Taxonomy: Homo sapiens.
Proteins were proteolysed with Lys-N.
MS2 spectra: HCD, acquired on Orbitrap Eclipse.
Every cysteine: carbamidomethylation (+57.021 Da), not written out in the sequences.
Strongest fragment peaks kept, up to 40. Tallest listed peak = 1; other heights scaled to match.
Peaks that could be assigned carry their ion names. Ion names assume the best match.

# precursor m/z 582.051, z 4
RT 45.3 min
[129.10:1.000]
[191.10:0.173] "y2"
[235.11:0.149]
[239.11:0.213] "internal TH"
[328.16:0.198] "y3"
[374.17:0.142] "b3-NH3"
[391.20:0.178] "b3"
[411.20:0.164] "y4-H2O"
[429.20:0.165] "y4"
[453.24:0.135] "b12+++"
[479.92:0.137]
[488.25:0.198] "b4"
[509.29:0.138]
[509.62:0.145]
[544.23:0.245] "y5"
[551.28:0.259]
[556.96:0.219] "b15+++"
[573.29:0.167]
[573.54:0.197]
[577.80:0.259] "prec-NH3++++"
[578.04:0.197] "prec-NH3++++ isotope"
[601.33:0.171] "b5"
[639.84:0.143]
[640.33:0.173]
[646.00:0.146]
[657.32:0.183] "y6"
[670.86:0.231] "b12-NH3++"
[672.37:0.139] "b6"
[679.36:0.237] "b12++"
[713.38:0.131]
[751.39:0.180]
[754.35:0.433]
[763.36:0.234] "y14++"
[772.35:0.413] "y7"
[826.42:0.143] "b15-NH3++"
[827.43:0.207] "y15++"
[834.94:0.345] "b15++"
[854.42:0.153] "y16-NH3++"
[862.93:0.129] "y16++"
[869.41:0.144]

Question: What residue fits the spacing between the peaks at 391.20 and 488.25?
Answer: Spacing 97.05 -> proline (P), residue mass 97.05.

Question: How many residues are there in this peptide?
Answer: 21 residues long.

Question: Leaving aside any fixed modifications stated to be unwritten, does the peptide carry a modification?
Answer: Negative.

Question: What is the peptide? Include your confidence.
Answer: KDFPIAKGERQSPVDIDTHTA
How sure: confident
Alternatives: none in contention

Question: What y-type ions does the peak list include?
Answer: y2, y3, y4, y5, y6, y7, y14, y15 and y16.

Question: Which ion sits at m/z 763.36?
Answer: The signal at m/z 763.36 corresponds to y14++, namely the last 14 residues (GERQSPVDIDTHTA), charge 2+.

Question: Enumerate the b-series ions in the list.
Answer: b3, b4, b5, b6, b12 and b15.